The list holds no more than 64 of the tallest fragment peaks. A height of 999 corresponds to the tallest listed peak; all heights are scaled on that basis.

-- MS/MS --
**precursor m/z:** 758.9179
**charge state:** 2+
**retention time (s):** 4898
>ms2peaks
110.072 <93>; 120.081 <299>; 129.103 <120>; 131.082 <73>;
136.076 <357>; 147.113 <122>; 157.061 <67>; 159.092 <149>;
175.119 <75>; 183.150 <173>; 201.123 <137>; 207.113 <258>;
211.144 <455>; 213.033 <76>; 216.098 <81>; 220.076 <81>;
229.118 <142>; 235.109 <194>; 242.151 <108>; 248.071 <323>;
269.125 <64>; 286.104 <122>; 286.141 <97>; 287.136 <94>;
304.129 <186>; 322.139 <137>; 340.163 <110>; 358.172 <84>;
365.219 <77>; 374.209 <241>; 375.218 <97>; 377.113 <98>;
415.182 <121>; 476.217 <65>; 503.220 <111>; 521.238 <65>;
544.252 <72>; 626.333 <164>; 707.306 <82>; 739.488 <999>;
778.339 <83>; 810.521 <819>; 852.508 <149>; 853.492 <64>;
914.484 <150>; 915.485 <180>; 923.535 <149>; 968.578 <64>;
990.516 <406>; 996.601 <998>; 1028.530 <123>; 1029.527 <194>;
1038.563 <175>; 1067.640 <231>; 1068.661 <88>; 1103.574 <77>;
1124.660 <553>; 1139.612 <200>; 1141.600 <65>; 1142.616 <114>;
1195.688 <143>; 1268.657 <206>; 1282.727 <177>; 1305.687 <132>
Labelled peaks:
- y1 +R, 175.119
- y7, 739.488
- y8 +A, 810.521
- y9 +W, 996.601
- y10 +A, 1067.640
- y11 +G, 1124.660
- y12 +A, 1195.688
- y13 +S, 1282.727
- b2 +AY, 235.109
- b3 +S, 322.139
- b6 +AGA, 521.238
- b7 +W, 707.306
- b3-H2O, 304.129
- b6-H2O, 503.220
- a2, 207.113
- internal SAG, 216.098
- internal AVA, 242.151
- internal SAGA, 287.136
- imm(Y), 136.076
- imm(W), 159.092
Call: AYSAGAWAPAVALLR, 99%
Mods: none | Formula: C71H109N19O18 | Intensity explained: 48% | Bonds covered: 8 of 14 | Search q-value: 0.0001 | Source protein: Prolyl 3-hydroxylase 3 (P3h3, Q8CG70)
Likely also present: SC(cam)ETDALINFFAK (2+), giving y1 147.113, b2 248.071, y3 365.219, b3 377.113, y5 626.333, y8 923.535, y9 1038.563, y10 1139.612, y11 1268.657

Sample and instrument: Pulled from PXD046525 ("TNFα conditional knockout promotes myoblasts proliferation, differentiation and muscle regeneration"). The sample analysed here came from Mus musculus. The sample: material: primary myoblasts; genotype: floxed control (Tnf flox); time: 2 days differentiation; extract: cytoplasmic protein fraction. Proteolysis was carried out with trypsin. Spectra were acquired by HCD fragmentation; the instrument was Orbitrap Exploris 480.